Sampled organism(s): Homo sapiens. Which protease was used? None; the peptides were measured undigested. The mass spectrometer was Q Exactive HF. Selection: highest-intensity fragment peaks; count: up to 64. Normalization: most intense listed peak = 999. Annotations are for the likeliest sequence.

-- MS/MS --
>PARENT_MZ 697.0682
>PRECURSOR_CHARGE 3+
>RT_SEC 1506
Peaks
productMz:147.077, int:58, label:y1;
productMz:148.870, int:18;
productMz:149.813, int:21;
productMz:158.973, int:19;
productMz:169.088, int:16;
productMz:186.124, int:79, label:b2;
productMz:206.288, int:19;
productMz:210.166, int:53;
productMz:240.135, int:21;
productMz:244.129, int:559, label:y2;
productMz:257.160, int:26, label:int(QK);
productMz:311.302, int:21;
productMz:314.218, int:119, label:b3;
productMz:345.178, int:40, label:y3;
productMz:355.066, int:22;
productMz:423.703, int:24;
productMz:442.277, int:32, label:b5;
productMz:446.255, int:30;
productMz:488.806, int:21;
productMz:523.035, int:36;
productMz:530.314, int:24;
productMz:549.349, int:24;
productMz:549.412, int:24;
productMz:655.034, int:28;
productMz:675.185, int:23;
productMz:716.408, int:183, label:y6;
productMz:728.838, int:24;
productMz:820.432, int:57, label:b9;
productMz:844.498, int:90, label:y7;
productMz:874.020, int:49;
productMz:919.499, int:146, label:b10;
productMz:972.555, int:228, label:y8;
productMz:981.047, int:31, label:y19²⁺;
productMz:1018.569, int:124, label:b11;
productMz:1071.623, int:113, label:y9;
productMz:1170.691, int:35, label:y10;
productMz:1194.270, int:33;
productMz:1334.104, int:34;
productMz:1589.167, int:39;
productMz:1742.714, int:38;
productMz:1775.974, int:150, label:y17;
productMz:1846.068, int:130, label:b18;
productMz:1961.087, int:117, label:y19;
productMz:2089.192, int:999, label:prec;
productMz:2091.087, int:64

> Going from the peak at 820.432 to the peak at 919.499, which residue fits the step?
That is a gap of 99.067, so it matches valine (V) (residue mass 99.068).

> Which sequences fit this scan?
KGKGASGSFVVVQKSRKTPQ
Est. probability: 99%

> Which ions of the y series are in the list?
y1, y2, y3, y6, y7, y8, y9, y10, y17 and y19.

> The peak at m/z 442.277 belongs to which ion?
You are looking at b5 at m/z 442.277, which corresponds to the first 5 residues (KGKGA), charge 1+.

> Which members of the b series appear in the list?
b2, b3, b5, b9, b10, b11 and b18.